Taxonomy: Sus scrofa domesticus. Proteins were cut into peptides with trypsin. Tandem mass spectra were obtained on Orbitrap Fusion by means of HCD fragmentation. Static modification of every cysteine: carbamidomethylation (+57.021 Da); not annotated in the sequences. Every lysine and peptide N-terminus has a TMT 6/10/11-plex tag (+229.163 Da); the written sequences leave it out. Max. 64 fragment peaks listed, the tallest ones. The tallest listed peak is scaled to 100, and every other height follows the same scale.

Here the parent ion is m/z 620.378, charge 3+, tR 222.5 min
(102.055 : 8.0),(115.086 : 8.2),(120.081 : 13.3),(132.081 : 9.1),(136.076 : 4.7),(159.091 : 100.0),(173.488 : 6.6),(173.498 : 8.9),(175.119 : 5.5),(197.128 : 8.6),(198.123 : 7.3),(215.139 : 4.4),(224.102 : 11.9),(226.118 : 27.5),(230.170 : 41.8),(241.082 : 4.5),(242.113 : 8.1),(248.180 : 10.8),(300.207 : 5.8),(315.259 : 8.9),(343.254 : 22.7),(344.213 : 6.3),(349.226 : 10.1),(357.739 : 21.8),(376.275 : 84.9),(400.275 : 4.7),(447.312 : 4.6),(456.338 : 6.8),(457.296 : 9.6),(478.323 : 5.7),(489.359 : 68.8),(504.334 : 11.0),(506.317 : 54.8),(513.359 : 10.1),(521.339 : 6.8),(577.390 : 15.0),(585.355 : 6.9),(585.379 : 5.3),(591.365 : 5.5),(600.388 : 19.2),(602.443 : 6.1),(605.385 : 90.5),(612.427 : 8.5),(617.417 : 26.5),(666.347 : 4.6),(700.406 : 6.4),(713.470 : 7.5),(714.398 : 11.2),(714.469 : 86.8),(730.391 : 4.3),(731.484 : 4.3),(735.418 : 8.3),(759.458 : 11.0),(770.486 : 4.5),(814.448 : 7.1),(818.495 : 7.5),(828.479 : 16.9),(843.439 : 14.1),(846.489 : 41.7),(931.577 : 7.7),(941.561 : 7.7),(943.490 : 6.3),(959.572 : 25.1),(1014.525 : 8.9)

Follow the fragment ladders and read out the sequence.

The precursor ion at m/z 620.378 carries charge 3+, so its neutral mass is 1858.112 Da.

Reading the y ions from the C-terminus, with water plus a proton (19.018) as the start:
y1 376.275: +357.257 = K(+229.16)
y2 489.359: +113.084 = L/I
y3 617.417: +128.058 = Q
y4 714.469: +97.052 = P
From the end of the y ladder to the whole peptide (MH+): 1144.65 = a gap of unknown composition

b series, read from the N-terminus, beginning at a proton (1.007):
b1 343.254: +342.247 = L/I with the terminal +229.16
b2 506.317: +163.063 = Y
b3 605.385: +99.068 = V
b5 759.458: +154.073 = perhaps G + P (order unknown)
b6 846.489: +87.031 = S
b7 959.572: +113.083 = L/I

Given the precursor mass, the b ion at 959.572 and the y ion at 714.469 break bonds that are 186.09 apart: W

That gives LYV{154.073}SLWPQLK; these steps do not settle the rest. Read L as L or I.

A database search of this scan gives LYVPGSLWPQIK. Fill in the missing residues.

154.073 Da is PG, whose residues add up to 154.074.
The peptide's calculated mass is 1858.112 Da.

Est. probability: 99%
Interpreted peaks: imm Y (136.08), imm W (159.09), int. VP (197.13), int. PQ-CO (198.12), int. PGS-H2O (224.10), int. PQ (226.12), tag ion (230.17), int. PGS (242.11), a1+ (315.26), b1+ (343.25), y4-NH3++ (349.23), y4++ (357.74), y1+ (376.28), a2+ (478.32), y2+ (489.36), b2+ (506.32), a3+ (577.39), y3-NH3+ (600.39), b3+ (605.39), y3+ (617.42), y4+ (714.47), b5+ (759.46), a6+ (818.50), b6-H2O+ (828.48), b6+ (846.49), a7+ (931.58), b7-H2O+ (941.56), b7+ (959.57)